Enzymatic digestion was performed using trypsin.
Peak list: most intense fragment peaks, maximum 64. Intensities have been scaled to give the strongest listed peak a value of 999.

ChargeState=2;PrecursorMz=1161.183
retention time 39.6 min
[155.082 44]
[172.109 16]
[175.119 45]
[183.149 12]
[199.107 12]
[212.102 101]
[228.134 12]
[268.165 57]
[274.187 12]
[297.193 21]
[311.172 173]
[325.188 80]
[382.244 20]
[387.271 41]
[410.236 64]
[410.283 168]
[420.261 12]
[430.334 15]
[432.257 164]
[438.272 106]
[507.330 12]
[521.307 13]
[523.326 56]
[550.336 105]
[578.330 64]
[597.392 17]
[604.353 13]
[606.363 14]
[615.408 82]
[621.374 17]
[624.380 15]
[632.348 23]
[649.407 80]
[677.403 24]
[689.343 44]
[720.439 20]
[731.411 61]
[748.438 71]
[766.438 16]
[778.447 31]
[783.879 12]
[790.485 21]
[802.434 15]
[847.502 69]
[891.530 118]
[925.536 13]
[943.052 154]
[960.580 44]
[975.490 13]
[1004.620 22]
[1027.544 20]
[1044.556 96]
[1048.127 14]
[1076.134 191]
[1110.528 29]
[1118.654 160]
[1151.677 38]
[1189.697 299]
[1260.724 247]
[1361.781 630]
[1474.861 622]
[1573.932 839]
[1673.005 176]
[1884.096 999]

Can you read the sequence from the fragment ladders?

Since the precursor at m/z 1161.183 has charge 2+, its neutral mass is 2320.351 Da.

y ions, from the C-terminus, starting at water plus a proton (19.018):
y1 175.119: +156.101 = R
y2 274.187: +99.068 = V
y3 387.271: +113.084 = L/I
y4 550.336: +163.065 = Y
y5 649.407: +99.071 = V
y6 778.447: +129.040 = E
y7 891.530: +113.083 = L/I
y8 1004.620: +113.090 = L/I
y9 1118.654: +114.034 = N
y10 1189.697: +71.043 = A
y11 1260.724: +71.027 = A
y12 1361.781: +101.057 = T
y13 1474.861: +113.080 = L/I
y14 1573.932: +99.071 = V
y15 1673.005: +99.073 = V
y17 1884.096: +211.091 = a gap that fits N + P (order open)
From the final y ion to the full peptide (MH+): 437.26 = an unread stretch

b-ion ladder, read starting at the N-terminus, from a single proton (1.007):
b 228.134: +227.127 = a gap that fits A + R, or L/I + N, or Q + V (order open)
b 325.188: +97.054 = P
b 438.272: +113.084 = L/I
b 748.438: +310.166 = an unread stretch
b 847.502: +99.064 = V
b 960.580: +113.078 = L/I

Together the steps give (227.127 Da)PL(211.091 Da)VVLTAANLLEVYLVR, with each open stretch written as its mass. L stands for leucine or isoleucine, which have the same mass.

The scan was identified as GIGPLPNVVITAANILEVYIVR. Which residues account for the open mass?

GIG weighs 227.127, for the gap of 227.127.
PN weighs 211.096, for the gap of 211.091.
The peptide's calculated mass is 2320.352 Da.

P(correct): 99%
Marked peaks: 155.08 -> int. GP | 175.12 -> y_1 | 212.10 -> int. PN | 228.13 -> b_3 | 268.17 -> int. IGP | 274.19 -> y_2 | 297.19 -> a_4 | 311.17 -> int. PNV | 325.19 -> b_4 | 387.27 -> y_3 | 420.26 -> b_5-18 | 438.27 -> b_5 | 521.31 -> int. PLPNV | 523.33 -> int. PNVVI | 550.34 -> y_4 | 632.35 -> b_7-17 | 649.41 -> y_5 | 720.44 -> a_8 | 731.41 -> b_8-17 | 748.44 -> b_8 | 778.45 -> y_6 | 847.50 -> b_9 | 891.53 -> y_7 | 960.58 -> b_10 | 1004.62 -> y_8 | 1076.13 -> y_20^2+ | 1118.65 -> y_9 | 1189.70 -> y_10 | 1260.72 -> y_11 | 1361.78 -> y_12 | 1474.86 -> y_13 | 1573.93 -> y_14 | 1673.01 -> y_15 | 1884.10 -> y_17